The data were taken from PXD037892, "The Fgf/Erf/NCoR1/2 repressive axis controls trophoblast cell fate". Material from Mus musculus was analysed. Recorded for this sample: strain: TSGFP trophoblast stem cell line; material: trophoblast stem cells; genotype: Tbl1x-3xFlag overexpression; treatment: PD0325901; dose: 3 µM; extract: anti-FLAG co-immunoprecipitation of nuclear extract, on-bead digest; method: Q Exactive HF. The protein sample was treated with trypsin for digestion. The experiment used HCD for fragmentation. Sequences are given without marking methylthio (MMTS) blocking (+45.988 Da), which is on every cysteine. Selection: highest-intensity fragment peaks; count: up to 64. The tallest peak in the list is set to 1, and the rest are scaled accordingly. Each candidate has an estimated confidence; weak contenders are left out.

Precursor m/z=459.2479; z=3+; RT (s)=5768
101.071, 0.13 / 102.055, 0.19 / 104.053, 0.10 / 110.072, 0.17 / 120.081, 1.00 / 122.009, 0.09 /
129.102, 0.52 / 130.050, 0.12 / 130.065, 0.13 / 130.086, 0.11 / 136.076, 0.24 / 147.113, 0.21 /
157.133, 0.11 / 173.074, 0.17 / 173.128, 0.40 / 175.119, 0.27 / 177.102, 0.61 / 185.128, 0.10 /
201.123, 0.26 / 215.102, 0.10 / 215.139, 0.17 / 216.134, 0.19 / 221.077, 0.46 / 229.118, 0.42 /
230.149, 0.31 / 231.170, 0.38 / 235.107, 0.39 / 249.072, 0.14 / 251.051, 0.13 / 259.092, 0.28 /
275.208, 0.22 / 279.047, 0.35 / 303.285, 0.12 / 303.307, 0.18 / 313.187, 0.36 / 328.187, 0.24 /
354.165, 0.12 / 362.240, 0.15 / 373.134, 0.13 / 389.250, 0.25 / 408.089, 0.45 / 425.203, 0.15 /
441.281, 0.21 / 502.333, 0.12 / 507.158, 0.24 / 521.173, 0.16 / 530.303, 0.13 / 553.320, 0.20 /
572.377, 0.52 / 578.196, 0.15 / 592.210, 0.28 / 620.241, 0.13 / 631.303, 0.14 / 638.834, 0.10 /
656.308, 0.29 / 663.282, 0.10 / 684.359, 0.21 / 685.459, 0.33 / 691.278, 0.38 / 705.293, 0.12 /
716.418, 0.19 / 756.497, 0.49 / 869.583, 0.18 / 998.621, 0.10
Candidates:
  VCEEIAIIPSKK (99%)
Calculated monoisotopic mass: 1374.7251 Da; Share of listed intensity explained: 39%; Protein: Small ribosomal subunit protein eS17 (Rps17, P63276); Organism: Mus musculus; Measured neutral mass: 1374.722 Da; Order not fixed by the main ion series: none
Peak assignments: 102.055 imm E, 129.102 y1-H2O, 130.086 y1-NH3, 147.113 y1, 221.077 a2, 230.149 y4++, 249.072 b2, 275.208 y2, 313.187 internal-PSK, 362.240 y3, 408.089 internal-CEE, 441.281 y4-H2O, 507.158 b4, 521.173 internal-CEEI, 572.377 y5, 620.241 b5, 638.834 y11++, 663.282 a6, 685.459 y6, 691.278 b6, 756.497 y7, 869.583 y8, 998.621 y9